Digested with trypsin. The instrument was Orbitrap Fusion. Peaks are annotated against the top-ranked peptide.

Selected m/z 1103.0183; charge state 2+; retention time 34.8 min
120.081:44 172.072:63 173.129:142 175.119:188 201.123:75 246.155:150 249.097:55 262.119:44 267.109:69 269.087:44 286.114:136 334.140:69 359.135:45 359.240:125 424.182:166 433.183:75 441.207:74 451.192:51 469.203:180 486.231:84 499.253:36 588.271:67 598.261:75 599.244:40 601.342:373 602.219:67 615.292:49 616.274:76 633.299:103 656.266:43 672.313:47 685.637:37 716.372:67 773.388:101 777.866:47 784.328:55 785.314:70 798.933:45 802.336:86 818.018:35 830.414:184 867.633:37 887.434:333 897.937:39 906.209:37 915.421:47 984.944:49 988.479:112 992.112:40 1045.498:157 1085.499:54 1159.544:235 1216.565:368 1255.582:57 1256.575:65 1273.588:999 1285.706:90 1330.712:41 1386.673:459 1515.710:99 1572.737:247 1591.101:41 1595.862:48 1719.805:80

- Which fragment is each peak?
  175.119  y1+ +R
246.155  y2+ +A
359.240  y3+ +L
601.342  y5+ +NQ
716.372  y6+ +D
773.388  y7+ +G
830.414  y8+ +G
887.434  y9+ +G
988.479  y10+ +T
1045.498  y11+ +G
1159.544  y13+ +GG
1216.565  y14+ +G
1273.588  y15+ +G
1386.673  y16+ +L
1515.710  y17+ +E
1572.737  y18+ +G
1719.805  y19+ +F
201.123  b2+ +SL
486.231  b5+ +NGN
633.299  b6+ +F
1255.582  y15-H2O+
777.866  y18-H2O++
469.203  b5-NH3+
615.292  b6-H2O+
616.274  b6-NH3+
672.313  b7-H2O+
802.336  b8-NH3+
915.421  b9-NH3+
1085.499  b12-H2O+
173.129  a2+
172.072  internal NG
262.119  internal NF
286.114  internal NGN
334.140  internal FGE
433.183  internal NGNF
120.081  F immonium
1256.575  y15-H2O+ 13C

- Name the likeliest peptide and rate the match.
  SLNGNFGELGGGGGTGGGDNQLAR
Conf.: firm, 99%

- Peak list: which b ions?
  b2, b5 and b6.

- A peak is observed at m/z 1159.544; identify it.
  The peak at m/z 1159.544 is assigned to y13+, which represents the last 13 residues (GGGTGGGDNQLAR), charge 1+.

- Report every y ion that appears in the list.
  y1, y2, y3, y5, y6, y7, y8, y9, y10, y11, y13, y14, y15, y16, y17, y18 and y19.

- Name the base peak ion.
  What appears at m/z 1273.588 is y15+, namely the last 15 residues (GGGGGTGGGDNQLAR), charge 1+.